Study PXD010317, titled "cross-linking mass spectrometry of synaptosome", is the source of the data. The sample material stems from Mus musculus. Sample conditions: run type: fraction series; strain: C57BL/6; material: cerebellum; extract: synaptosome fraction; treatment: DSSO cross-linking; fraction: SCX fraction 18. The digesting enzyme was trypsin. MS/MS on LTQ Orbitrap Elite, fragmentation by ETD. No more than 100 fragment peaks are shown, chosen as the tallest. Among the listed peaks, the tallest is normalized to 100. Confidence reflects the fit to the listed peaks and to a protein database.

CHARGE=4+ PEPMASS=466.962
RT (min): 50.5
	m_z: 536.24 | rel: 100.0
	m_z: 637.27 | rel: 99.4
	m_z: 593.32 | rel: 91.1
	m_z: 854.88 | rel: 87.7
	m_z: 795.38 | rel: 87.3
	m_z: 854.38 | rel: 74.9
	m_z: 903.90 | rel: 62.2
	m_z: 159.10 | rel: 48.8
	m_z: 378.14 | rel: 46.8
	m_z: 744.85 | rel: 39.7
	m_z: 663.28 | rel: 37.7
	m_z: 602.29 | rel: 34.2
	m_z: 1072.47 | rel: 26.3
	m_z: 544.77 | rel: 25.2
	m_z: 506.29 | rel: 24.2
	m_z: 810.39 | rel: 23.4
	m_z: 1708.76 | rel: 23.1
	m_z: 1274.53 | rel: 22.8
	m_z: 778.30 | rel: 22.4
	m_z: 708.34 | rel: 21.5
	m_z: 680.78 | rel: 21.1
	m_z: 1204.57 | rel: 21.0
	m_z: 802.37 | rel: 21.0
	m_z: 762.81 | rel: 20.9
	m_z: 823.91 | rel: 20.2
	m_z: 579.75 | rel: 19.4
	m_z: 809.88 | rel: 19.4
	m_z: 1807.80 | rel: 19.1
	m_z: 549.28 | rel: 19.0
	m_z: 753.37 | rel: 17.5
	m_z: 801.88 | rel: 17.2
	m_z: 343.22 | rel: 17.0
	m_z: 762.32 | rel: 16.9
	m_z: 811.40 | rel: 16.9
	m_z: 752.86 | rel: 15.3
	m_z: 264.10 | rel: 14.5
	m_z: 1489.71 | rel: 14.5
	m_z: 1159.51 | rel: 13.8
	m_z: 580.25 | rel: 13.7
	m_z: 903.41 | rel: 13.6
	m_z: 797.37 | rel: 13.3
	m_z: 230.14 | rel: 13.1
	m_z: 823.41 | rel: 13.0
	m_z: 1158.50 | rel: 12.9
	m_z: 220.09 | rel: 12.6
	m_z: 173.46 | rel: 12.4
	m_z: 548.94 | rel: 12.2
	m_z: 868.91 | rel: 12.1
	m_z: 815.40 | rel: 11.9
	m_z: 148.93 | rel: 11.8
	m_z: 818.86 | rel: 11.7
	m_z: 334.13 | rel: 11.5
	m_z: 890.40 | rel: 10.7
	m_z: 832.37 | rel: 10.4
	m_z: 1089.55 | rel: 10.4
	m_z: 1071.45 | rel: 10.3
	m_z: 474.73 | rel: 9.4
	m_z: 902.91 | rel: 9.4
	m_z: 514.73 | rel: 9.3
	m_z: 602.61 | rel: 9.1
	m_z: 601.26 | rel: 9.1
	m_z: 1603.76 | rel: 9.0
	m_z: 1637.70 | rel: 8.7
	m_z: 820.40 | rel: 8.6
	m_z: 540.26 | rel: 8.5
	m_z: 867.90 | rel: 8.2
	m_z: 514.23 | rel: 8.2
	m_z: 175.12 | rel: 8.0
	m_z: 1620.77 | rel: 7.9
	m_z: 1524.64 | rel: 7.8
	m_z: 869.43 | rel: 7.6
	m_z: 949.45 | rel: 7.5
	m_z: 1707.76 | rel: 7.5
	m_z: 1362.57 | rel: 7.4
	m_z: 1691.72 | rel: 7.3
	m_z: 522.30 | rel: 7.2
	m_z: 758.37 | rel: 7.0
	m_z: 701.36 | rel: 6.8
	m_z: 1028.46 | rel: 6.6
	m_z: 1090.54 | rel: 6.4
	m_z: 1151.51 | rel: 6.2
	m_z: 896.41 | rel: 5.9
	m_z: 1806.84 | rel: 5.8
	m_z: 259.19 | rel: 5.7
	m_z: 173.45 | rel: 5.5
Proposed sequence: DMNSPTDRHSDSYLAR
Match confidence: firm
Modified residues: none | Molecular formula: C75H117N25O29S | Matched intensity: 63% | Bond coverage: 11 of 15 | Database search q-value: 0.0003 | Measured neutral mass: 1863.819 Da
Marked peaks: 159.10 [z1] | 175.12 [y1] | 230.14 [z2] | 264.10 [c2] | 343.22 [z3] | 378.14 [c3] | 506.29 [z4] | 522.30 [y4] | 536.24 [c9 2+] | 544.77 [z9 2+] | 579.75 [c10 2+] | 593.32 [z5] | 602.29 [z10 2+] | 637.27 [c11 2+] | 663.28 [c6] | 680.78 [c12 2+] | 708.34 [z6] | 744.85 [z13 2+] | 762.32 [c13 2+] | 778.30 [c7] | 795.38 [z7] | 801.88 [z14 2+] | 802.37 [z14 2+ 13C] | 811.40 [y7] | 818.86 [c14 2+] | 854.38 [c15 2+] | 854.88 [c15 2+ 13C] | 1089.55 [z9+H] | 1158.50 [c10] | 1159.51 [c10 13C] | 1204.57 [z10+H] | 1489.71 [z13+H] | 1707.76 [c15]